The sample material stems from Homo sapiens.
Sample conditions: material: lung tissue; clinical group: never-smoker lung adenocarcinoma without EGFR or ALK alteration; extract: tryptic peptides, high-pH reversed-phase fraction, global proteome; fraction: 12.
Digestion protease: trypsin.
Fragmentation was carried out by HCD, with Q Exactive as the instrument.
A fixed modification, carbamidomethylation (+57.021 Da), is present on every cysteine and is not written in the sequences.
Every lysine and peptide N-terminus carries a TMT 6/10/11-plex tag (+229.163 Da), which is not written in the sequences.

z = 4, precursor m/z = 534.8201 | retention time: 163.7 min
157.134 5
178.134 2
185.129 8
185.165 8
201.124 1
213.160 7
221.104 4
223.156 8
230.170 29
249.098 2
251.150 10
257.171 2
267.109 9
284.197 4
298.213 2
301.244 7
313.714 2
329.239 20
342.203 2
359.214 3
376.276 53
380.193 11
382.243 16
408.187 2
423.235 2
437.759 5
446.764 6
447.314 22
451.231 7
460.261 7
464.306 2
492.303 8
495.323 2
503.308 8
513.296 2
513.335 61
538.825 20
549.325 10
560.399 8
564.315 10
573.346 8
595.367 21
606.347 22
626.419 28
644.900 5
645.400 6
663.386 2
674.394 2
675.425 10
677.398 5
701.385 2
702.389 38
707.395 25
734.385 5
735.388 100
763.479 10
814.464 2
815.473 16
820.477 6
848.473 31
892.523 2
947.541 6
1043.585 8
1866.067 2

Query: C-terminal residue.
That is lysine (K).

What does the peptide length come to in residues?
Residue count: 15.

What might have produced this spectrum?
VYGGEIVLALEHLHK (very high, 99%)

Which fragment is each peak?
157.134 int(LA-CO) | 185.129 int(LA) | 185.165 int(IV-CO) | 213.160 int(IV) | 223.156 int(HL-CO) | 230.170 whole tag | 249.098 int(EH-H2O) | 251.150 int(HL) | 257.171 y2++ | 267.109 int(EH) | 284.197 int(VLA) | 298.213 int(LAL) | 301.244 a1 | 313.714 y3++ | 329.239 b1 | 342.203 int(EIV) | 376.276 y1 | 380.193 int(LEH) | 382.243 y4++ | 437.759 y5-H2O++ | 446.764 y5++ | 451.231 int(ALEH) | 464.306 a2 | 492.303 b2 | 495.323 y2-H2O | 503.308 y6++ | 513.335 y2 | 538.825 y7++ | 549.325 b3 | 595.367 y8++ | 606.347 b4 | 626.419 y3 | 644.900 y9++ | 645.400 y9++ iso1 | 707.395 a5 | 735.388 b5 | 763.479 y4 | 820.477 a6 | 848.473 b6 | 892.523 y5 | 947.541 b7

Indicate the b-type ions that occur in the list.
b1, b2, b3, b4, b5, b6 and b7.

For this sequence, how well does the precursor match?
From the calculated m/z, 534.8200, an error of +0.2 ppm follows.

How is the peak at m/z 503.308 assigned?
m/z 503.308 is identified as y6++, representing the last 6 residues (LEHLHK), charge 2+.